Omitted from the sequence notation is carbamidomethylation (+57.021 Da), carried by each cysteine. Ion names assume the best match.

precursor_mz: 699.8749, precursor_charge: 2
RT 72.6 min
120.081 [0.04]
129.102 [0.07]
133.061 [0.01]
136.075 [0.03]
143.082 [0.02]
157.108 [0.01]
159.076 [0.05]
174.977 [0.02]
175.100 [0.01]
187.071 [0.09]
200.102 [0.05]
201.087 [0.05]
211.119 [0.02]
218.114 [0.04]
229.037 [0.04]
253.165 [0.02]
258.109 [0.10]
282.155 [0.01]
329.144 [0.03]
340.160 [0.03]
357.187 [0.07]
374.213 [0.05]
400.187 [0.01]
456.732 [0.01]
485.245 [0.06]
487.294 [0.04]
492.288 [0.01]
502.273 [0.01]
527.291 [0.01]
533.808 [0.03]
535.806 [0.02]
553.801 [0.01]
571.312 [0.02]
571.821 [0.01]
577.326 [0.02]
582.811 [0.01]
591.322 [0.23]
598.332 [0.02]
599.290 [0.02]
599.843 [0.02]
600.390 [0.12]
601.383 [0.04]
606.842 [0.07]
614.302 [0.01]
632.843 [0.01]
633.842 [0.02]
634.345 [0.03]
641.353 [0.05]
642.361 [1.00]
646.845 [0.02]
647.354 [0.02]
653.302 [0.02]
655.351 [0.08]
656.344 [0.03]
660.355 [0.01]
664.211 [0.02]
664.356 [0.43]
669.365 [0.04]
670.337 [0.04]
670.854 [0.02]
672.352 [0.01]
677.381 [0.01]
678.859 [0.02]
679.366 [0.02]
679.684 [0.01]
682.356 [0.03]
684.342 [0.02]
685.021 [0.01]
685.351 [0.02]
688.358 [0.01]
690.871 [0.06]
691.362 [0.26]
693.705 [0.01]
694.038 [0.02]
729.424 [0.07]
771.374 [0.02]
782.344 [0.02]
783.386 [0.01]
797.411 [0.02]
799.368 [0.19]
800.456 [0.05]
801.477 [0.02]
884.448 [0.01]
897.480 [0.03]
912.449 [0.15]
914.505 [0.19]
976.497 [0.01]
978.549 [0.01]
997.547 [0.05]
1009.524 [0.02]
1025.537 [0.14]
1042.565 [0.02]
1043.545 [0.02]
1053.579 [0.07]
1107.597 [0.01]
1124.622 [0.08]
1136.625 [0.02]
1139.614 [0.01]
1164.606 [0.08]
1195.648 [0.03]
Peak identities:
143.082,int. AA
159.076,a2
187.071,b2
200.102,y2-H2O
201.087,y2-NH3
218.114,y2
258.109,b3
329.144,b4
357.187,y3-NH3
374.213,y3
400.187,b8 2+
456.732,b9 2+
485.245,b5
487.294,y4
527.291,y9-NH3 2+
535.806,y9 2+
582.811,b11-NH3 2+
591.322,b11 2+
598.332,y11-NH3 2+
599.290,b6
606.842,y11 2+
633.842,y12-NH3 2+
634.345,y12-NH3 2+ iso1
642.361,y12 2+
646.845,b12-NH3 2+
653.302,b7-NH3
655.351,b12 2+
690.871,parent-H2O 2+
691.362,parent-NH3 2+
729.424,y6
771.374,a8
782.344,b8-NH3
799.368,b8
800.456,y7
897.480,y8-NH3
912.449,b9
914.505,y8
997.547,a10
1025.537,b10
1053.579,y9-NH3
1124.622,y10-NH3
1164.606,b11-NH3
1195.648,y11-NH3
Candidate: DAAARNAELLRQA
Confidence in the match: 99%
Could also be: n/a
Chemical formula: C57H99N21O20
Monoisotopic mass: 1397.7375 Da
Share of listed intensity explained: 69%
Backbone bonds with an ion: 12 of 12
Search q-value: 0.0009
From protein: Glial fibrillary acidic protein (GFAP, P14136)
Residues: 266-278
Observed mass: 1397.735 Da
Order taken from the database: none

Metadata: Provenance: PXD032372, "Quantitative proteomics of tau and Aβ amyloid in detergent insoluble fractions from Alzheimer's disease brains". Sample organism: Homo sapiens. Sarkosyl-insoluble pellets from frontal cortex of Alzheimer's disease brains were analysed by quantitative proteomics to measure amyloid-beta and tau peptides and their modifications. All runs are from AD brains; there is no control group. Recorded for this sample: material: frontal cortex; clinical group: Alzheimer's disease. Proteolysis was carried out with Lys-N. Spectra were acquired by HCD fragmentation; the instrument was Orbitrap Eclipse.